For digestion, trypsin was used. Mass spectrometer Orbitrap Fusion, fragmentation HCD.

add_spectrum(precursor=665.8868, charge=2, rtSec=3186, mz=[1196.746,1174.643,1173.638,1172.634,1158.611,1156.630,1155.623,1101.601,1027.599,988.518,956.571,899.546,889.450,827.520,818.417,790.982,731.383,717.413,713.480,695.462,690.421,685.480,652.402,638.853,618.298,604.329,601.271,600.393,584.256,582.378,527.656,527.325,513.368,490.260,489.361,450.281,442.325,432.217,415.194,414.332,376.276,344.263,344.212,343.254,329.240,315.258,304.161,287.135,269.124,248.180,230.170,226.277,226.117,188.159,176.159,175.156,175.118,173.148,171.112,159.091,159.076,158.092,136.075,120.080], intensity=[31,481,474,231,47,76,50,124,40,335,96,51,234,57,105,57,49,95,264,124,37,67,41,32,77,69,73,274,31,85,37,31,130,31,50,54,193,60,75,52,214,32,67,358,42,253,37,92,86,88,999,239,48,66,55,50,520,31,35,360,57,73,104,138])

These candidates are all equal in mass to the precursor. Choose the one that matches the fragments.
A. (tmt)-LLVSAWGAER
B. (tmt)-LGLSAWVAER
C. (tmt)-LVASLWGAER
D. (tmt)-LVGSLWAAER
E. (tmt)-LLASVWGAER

Answer C: (tmt)-LVASLWGAER.

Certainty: firm, 99%
Annotated peaks:
y1-NH3 158.092
AS internal 159.076
imm. W 159.091
VA internal 171.112
y1 175.118
intact tag 230.170
y2-NH3 287.135
y2 304.161
a1 315.258
b1 343.254
a2 414.332
y4-NH3 415.194
y4 432.217
b2 442.325
b3 513.368
b4-H2O 582.378
b4 600.393
y5-NH3 601.271
y5 618.298
a5 685.480
b5-H2O 695.462
b5 713.480
y6 731.383
y7 818.417
y8 889.450
b6 899.546
b7 956.571
y9 988.518
b8 1027.599